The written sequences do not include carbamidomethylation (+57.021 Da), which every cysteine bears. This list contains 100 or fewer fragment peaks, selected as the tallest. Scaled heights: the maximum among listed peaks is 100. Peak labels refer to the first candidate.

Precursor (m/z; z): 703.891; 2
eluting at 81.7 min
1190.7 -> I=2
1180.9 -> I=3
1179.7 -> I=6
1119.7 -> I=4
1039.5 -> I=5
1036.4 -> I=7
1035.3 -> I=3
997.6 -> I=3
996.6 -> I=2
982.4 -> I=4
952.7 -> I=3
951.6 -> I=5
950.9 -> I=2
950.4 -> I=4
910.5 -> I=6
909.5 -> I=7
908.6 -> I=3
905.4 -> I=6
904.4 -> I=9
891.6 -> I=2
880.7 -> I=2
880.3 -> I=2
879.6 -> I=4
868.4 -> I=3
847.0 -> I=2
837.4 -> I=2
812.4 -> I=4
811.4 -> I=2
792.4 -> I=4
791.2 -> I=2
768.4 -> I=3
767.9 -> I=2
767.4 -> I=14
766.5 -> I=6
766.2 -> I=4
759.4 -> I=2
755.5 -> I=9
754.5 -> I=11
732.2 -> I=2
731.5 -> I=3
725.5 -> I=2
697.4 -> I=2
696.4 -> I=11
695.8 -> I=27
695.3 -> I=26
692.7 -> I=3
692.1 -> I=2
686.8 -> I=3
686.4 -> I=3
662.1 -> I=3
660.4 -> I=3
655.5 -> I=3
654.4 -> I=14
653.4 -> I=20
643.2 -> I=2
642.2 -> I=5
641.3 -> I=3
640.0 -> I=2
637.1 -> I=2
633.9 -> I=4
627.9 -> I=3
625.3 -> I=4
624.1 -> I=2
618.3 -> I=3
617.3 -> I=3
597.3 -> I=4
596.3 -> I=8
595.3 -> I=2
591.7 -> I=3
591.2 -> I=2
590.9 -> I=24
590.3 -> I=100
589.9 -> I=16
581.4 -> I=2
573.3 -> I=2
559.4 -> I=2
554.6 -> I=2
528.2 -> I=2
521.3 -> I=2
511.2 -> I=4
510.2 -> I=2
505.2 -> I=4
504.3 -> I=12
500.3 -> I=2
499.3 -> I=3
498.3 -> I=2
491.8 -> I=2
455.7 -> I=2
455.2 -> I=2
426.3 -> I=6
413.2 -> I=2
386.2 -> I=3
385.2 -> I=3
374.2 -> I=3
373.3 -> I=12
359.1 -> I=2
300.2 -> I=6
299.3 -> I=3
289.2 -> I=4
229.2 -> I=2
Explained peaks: 289.2 y3 +AAK, 426.3 y4 +H, 596.3 y6 +GI, 653.4 y7 +G, 766.5 y8 +L, 879.6 y9 +I, 589.9 y12++ +PMA, 229.2 b2 +EV, 528.2 b5 +PMA, 754.5 b7 +IL, 510.2 b5-H2O, 695.8 p-NH3++, 597.3 y6 isotope
Peptide candidates:
#1 EVPMAILGGIHAAK, 0.99
Modified residues: none
Molecular formula: C63H107N17O17S
Theoretical neutral mass: 1405.7752 Da
Share of listed intensity explained: 20%
Bond coverage: 7 of 13
Protein match: Small ribosomal subunit protein uS5 (AB1Y20_004069, A0AB34J8R8)
Residues: 134-147
Measured neutral mass: 1405.767 Da
Stretches of unproven order: E1-V2, P3-A5, G9-I10, A12-K14

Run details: Species sampled: Prymnesium parvum. Sample details: strain: 12B1; material: lyophilized cell pellet; extract: tryptic peptides (urea/SDS lysate). The protease here was trypsin. The instrument was Orbitrap Fusion, and the fragmentation method was CID. Expect fragment mass errors of up to 0.5 m/z.